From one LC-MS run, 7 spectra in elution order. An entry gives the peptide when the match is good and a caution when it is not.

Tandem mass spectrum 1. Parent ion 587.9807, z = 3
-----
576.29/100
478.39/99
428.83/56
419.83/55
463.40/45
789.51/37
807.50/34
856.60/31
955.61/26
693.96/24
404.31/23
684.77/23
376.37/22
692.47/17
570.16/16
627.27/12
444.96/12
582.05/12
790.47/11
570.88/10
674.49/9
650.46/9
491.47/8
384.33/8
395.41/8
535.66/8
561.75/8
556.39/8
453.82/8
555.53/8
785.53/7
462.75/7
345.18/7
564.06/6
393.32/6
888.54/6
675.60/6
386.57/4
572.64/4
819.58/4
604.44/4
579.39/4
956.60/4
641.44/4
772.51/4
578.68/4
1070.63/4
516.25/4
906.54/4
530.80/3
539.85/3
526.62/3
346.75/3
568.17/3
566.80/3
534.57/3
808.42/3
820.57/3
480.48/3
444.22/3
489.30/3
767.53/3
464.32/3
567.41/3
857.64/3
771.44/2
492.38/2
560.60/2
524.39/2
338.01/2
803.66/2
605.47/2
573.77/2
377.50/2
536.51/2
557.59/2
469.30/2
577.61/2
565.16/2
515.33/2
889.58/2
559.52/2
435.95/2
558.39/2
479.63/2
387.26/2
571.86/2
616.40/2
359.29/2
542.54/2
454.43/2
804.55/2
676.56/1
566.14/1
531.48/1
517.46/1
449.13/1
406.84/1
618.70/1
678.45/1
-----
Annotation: {"478.39": "b7²⁺", "428.83": "b6²⁺", "419.83": "b6-H2O²⁺", "463.40": "y2", "789.51": "y5-H2O", "807.50": "y5", "856.60": "b6", "955.61": "b7", "404.31": "y5²⁺", "376.37": "y1", "692.47": "y4", "444.96": "y6-H2O²⁺", "582.05": "parent-H2O³⁺", "674.49": "y4-H2O", "650.46": "b10²⁺", "453.82": "y6²⁺", "555.53": "b3", "785.53": "b5", "604.44": "y9²⁺", "956.60": "b7 M+1", "1070.63": "b8", "906.54": "y6", "539.85": "y8²⁺", "808.42": "y5 M+1", "489.30": "y7²⁺", "767.53": "b5-H2O", "464.32": "y2 M+1", "857.64": "b6 M+1", "377.50": "y1 M+1"}
Peptide call: (+229.16)-EPVETAVDNN(+0.98)SK(+229.16)
Assignment confidence: 0.65
Other possibilities: (+229.16)-EPVETAVDN(+0.98)NSK(+229.16), 0.35
Same sequence; the site is what is uncertain.
Species: Homo sapiens

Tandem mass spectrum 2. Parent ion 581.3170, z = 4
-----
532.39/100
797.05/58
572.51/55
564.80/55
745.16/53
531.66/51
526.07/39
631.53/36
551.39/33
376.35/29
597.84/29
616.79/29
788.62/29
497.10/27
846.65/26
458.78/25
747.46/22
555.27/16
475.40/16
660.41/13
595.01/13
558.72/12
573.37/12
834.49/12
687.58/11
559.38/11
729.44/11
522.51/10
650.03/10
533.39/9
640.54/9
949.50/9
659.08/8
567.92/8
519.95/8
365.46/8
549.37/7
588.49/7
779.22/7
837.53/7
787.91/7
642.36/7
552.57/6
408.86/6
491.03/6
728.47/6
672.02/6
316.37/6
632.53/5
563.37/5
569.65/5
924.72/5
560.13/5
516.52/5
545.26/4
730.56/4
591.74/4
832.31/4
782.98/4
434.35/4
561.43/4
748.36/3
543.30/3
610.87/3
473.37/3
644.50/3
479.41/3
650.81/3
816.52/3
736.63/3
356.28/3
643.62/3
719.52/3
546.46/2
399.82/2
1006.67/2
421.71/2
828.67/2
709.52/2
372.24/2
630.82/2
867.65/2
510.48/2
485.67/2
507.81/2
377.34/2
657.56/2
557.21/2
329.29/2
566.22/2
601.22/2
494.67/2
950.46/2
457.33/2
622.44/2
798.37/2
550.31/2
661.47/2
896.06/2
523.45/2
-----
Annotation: {"532.39": "y3", "797.05": "b13²⁺", "564.80": "b14³⁺", "745.16": "y12²⁺", "531.66": "b13³⁺", "526.07": "y13³⁺", "631.53": "y4", "376.35": "y1", "597.84": "b15³⁺", "788.62": "y13²⁺", "497.10": "y12³⁺", "846.65": "b14²⁺", "458.78": "y11³⁺", "747.46": "b5", "555.27": "b3-H2O or y14³⁺", "475.40": "y2", "660.41": "b4", "595.01": "y9²⁺", "834.49": "b6", "687.58": "y11²⁺", "729.44": "b5-H2O", "650.03": "b17³⁺ or y10-H2O²⁺", "533.39": "y3 M+1", "949.50": "b7", "659.08": "y10²⁺", "567.92": "b9²⁺", "642.36": "b4-H2O", "632.53": "y4 M+1", "748.36": "b5 M+1", "867.65": "y6", "377.34": "y1 M+1", "329.29": "b1", "950.46": "b7 M+1", "661.47": "b4 M+1"}
Peptide call: (+229.16)-VEDSSSN(+0.98)GQAHIHVVGVK(+229.16)
Assignment confidence: 0.98
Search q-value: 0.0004
Species: Homo sapiens
Residues whose order the peaks leave open: E2-S4, A10-I12

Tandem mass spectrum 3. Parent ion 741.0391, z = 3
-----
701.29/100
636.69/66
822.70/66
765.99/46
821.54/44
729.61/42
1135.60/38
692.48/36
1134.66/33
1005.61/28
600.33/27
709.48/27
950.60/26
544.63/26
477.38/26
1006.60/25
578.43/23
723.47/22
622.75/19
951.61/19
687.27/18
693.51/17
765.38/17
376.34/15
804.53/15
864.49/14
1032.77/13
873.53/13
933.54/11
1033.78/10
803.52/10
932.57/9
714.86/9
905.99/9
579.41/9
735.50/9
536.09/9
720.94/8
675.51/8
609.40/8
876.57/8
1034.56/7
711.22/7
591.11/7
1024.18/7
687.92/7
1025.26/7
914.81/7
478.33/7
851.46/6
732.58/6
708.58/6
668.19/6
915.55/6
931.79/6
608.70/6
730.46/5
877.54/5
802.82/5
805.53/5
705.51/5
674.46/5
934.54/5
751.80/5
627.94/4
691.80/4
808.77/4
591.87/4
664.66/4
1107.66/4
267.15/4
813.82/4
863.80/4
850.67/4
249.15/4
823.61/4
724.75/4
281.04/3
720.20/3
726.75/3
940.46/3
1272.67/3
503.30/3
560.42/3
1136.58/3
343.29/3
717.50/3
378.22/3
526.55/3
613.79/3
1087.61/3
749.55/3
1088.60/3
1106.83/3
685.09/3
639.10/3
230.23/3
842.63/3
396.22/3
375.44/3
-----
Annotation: {"701.29": "b9²⁺", "636.69": "b8²⁺", "822.70": "b11²⁺", "821.54": "y5", "729.61": "b4", "692.48": "y4", "1134.66": "b7", "1005.61": "b6", "950.60": "y6", "544.63": "y7²⁺", "477.38": "y2", "578.43": "y3", "951.61": "y6 M+1", "693.51": "y4 M+1", "765.38": "b10²⁺", "376.34": "y1", "804.53": "y5-NH3", "933.54": "y6-NH3", "803.52": "y5-H2O", "932.57": "y6-H2O", "579.41": "y3 M+1", "876.57": "b5", "478.33": "y2 M+1", "730.46": "b4 M+1", "877.54": "b5 M+1", "805.53": "y5-NH3 M+1", "674.46": "y4-H2O", "934.54": "y6-NH3 M+1", "560.42": "y3-H2O", "343.29": "b1", "1087.61": "y7"}
Peptide call: (+229.16)-IQEEFEEHEENTTK(+229.16)
Assignment confidence: 0.99
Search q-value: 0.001
Species: Homo sapiens
Residues whose order the peaks leave open: Q2-E4

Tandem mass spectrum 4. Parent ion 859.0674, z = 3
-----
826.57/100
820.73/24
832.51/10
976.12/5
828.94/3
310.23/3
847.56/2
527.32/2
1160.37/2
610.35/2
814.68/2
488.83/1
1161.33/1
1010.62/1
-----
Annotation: {"826.57": "parent-H3PO4³⁺", "976.12": "y14²⁺", "310.23": "y3²⁺", "527.32": "b3-H3PO4", "610.35": "y8²⁺", "1010.62": "y15-H3PO4²⁺"}
Peptide call: (+229.16)-NNS(+79.97)NTC(+57.02)NIENELEDSRK(+229.16)
Assignment confidence: 0.70
Other possibilities: (+229.16)-NNSNT(+79.97)C(+57.02)NIENELEDSRK(+229.16), 0.15; something unlisted, 0.15
Same sequence; the site is what is uncertain.
Species: Homo sapiens

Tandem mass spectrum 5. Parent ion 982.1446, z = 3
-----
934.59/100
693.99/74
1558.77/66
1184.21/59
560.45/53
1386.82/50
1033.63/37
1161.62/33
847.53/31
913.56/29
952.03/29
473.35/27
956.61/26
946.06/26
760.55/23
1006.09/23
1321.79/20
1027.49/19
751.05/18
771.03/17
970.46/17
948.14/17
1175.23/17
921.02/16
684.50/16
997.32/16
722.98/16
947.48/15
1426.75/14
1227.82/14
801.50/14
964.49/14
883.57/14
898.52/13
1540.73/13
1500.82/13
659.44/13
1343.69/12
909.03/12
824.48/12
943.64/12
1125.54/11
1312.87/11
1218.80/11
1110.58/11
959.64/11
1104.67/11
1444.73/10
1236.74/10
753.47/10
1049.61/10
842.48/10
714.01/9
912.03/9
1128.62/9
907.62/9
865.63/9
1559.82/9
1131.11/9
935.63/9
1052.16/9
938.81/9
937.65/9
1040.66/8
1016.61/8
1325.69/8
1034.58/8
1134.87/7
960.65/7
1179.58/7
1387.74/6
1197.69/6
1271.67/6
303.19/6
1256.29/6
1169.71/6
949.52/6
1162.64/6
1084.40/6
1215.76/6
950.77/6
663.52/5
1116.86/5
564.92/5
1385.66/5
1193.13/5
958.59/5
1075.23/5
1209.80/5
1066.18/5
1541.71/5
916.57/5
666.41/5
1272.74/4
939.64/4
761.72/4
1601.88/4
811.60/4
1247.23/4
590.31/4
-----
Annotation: {"934.59": "y9", "693.99": "y14²⁺", "1558.77": "b13", "1184.21": "b22-H2O²⁺", "560.45": "y5", "1386.82": "y14", "1033.63": "y10", "1161.62": "y12", "847.53": "y8", "913.56": "b7", "473.35": "y4 or b3-H3PO4", "956.61": "b17²⁺", "760.55": "y7", "1006.09": "b18²⁺", "1321.79": "b25²⁺", "1027.49": "b8", "751.05": "y15²⁺", "771.03": "b13-H2O²⁺", "921.02": "b16²⁺", "684.50": "b4", "947.48": "b17-H2O²⁺", "1426.75": "b12-H2O", "1227.82": "b23-H2O²⁺", "801.50": "y16²⁺", "883.57": "b15-H2O²⁺", "1540.73": "b13-H2O", "1500.82": "y15", "659.44": "y6", "1343.69": "b11", "909.03": "y18²⁺", "824.48": "b6-H2O", "1312.87": "b25-H2O²⁺", "1110.58": "b9-H2O", "959.64": "y19²⁺", "1104.67": "y11", "1444.73": "b12", "1236.74": "b23²⁺", "753.47": "b5-H2O", "1049.61": "b19²⁺", "842.48": "b6", "912.03": "b16-H2O²⁺", "1128.62": "b9", "907.62": "b17-H3PO4²⁺", "865.63": "y17²⁺", "1559.82": "b13 M+1", "1131.11": "y23²⁺", "935.63": "y9 M+1", "1052.16": "y21²⁺", "1040.66": "b19-H2O²⁺", "1016.61": "y20²⁺ or y10-NH3", "1325.69": "b11-H2O", "1034.58": "y10 M+1", "1387.74": "y14 M+1", "1197.69": "b10-H2O", "303.19": "y2", "1256.29": "b24-H2O²⁺", "1162.64": "y12 M+1", "1215.76": "b10", "1385.66": "b26²⁺", "1193.13": "b22²⁺", "916.57": "y9-H2O", "666.41": "b4-H2O", "761.72": "y7 M+1", "1601.88": "y16"}
Peptide call: (+229.16)-SS(+79.97)SLSAANTSQTNPQGAVSSTVSGLQR
Assignment confidence: 0.60
Other possibilities: (+229.16)-SSS(+79.97)LSAANTSQTNPQGAVSSTVSGLQR, 0.30; (+229.16)-S(+79.97)SSLSAANTSQTNPQGAVSSTVSGLQR, 0.05
Same sequence; the site is what is uncertain.
Species: Homo sapiens

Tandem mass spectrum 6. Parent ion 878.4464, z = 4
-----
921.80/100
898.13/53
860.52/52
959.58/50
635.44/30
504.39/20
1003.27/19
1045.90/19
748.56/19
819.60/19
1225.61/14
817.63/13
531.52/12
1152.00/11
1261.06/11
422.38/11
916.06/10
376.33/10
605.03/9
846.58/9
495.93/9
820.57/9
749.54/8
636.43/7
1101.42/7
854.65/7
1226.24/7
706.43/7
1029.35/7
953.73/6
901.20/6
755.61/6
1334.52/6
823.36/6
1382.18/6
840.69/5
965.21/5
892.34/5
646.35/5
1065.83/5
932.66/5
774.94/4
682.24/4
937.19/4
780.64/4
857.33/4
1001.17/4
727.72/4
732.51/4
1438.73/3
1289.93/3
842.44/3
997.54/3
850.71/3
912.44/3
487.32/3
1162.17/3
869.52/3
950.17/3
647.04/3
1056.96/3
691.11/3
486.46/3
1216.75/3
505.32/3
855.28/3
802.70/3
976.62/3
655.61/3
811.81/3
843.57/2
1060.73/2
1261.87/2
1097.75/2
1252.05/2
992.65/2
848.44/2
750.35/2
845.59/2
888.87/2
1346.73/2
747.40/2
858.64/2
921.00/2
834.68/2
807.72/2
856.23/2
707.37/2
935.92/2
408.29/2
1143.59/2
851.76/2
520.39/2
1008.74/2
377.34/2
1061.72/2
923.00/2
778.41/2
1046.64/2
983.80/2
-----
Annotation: {"921.80": "b23³⁺", "898.13": "b22³⁺", "860.52": "b21³⁺", "959.58": "y22³⁺ or b24³⁺", "635.44": "y3 or b5", "504.39": "y2", "1003.27": "b25³⁺", "1045.90": "b26³⁺", "748.56": "y4", "819.60": "y5", "1225.61": "y18²⁺", "817.63": "y18³⁺", "531.52": "b9²⁺", "1152.00": "y17²⁺", "1261.06": "y19²⁺", "422.38": "b7²⁺", "376.33": "y1", "605.03": "b10²⁺", "495.93": "b8²⁺", "820.57": "y5 M+1", "749.54": "y4 M+1", "706.43": "b6", "755.61": "b13²⁺", "1382.18": "b23²⁺", "932.66": "y6", "937.19": "y13²⁺", "1162.17": "b19²⁺", "505.32": "y2 M+1", "1060.73": "y7", "1346.73": "b22²⁺", "707.37": "b6 M+1", "377.34": "y1 M+1"}
Peptide call: (+229.16)-SSSGSAHFAFTAEQ(+0.98)YQQHQQQLALMQK(+229.16)
Assignment confidence: 0.35
Other possibilities: (+229.16)-SSSGSAHFAFTAEQYQ(+0.98)QHQQQLALMQK(+229.16), 0.20; (+229.16)-SSSGSAHFAFTAEQYQQ(+0.98)HQQQLALMQK(+229.16), 0.20; (+229.16)-SSSGSAHFAFTAEQYQQHQ(+0.98)QQLALMQK(+229.16), 0.15; something unlisted, 0.10
Same sequence; the site is what is uncertain.
Species: Homo sapiens

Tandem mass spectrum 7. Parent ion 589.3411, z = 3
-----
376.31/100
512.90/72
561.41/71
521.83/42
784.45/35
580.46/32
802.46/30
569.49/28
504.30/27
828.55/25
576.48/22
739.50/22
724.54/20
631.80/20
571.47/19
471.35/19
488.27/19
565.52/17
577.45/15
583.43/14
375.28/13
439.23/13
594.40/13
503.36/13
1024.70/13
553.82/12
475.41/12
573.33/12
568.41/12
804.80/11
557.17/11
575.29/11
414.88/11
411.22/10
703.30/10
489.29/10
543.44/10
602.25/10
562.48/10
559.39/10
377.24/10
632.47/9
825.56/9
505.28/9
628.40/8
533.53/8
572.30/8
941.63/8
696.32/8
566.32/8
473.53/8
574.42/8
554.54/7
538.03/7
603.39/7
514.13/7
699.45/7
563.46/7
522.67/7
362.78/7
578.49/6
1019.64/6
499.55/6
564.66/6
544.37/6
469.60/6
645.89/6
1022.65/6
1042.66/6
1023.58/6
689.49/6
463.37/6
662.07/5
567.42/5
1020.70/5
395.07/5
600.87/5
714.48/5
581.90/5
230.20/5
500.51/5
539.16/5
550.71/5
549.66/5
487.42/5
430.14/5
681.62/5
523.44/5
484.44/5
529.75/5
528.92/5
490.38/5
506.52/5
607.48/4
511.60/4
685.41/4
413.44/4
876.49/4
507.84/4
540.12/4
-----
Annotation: {"376.31": "y1", "512.90": "b8-H2O²⁺", "561.41": "y3", "521.83": "b8²⁺", "504.30": "y2", "828.55": "b6", "724.54": "y4", "631.80": "b10²⁺", "471.35": "b7²⁺", "583.43": "parent-H2O³⁺", "594.40": "b9-H2O²⁺", "414.88": "b6²⁺", "543.44": "y3-H2O", "562.48": "y3 M+1", "377.24": "y1 M+1", "825.56": "y5", "505.28": "y2 M+1", "628.40": "b4", "941.63": "b7", "699.45": "b5", "1042.66": "b8"}
Peptide call: (+229.16)-VAQ(+0.98)VAEITYGQK(+229.16)
Assignment confidence: 0.95
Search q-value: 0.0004
Species: Homo sapiens
Residues whose order the peaks leave open: V1-V4

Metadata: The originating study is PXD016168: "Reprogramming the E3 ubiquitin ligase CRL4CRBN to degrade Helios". The sample is from Homo sapiens. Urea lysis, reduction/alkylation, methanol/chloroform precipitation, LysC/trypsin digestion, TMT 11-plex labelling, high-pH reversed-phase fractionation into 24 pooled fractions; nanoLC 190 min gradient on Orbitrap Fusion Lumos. Sample details: run type: fraction series; strain: Jurkat; material: cells; health: T-cell acute lymphoblastic leukemia cell line; time: 4 hours; tmt channels: vehicle (DMSO) x3, ALV1 1 µM, ALV2 1 µM; fraction: 21. The peptides come from proteins digested with trypsin. Spectra were acquired by CID fragmentation; the instrument was Orbitrap Fusion Lumos. Fragment masses are of low resolution, good to about 0.5 m/z.